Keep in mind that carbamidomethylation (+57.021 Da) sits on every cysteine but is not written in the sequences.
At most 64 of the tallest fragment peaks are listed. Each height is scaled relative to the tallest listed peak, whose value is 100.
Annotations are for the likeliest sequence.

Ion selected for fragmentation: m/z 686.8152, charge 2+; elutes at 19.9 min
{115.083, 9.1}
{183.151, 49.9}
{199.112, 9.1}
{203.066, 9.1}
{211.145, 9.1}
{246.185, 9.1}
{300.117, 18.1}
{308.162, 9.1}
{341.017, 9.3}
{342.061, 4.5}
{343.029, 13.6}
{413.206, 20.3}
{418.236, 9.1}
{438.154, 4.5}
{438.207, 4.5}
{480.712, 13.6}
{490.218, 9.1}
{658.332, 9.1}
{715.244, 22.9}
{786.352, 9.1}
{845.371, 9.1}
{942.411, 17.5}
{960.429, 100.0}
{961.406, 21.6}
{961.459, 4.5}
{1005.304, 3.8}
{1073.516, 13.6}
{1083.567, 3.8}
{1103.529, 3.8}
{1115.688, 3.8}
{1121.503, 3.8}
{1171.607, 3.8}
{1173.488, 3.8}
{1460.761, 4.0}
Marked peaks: y9 960.429; int(PL-CO) 183.151; b4 413.206; b3 300.117; y9-H2O 942.411; y9^2+ 480.712; y10 1073.516; b2 203.066; int(PL) 211.145; y2 246.185; y4 418.236; y8-H2O 845.371
Peptide call: SDPLPESNDGDVK, probability 0.90
Modified residues: none; Calculated mass: 1371.6154 Da; Matched intensity: 62%; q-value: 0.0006; Source protein: Protein disulfide-isomerase (LOC101512660, A0A1S2YK44); Residues: 430-442; Species: Cicer arietinum; Neutral mass: 1371.616 Da; Residues the ladder does not order: S1-D2, P5-D9, G10-D11, V12-K13

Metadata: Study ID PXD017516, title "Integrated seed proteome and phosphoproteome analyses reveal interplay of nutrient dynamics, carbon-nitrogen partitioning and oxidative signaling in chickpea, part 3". This one is from Cicer arietinum. Proteolysis: trypsin. Run on TripleTOF 6600.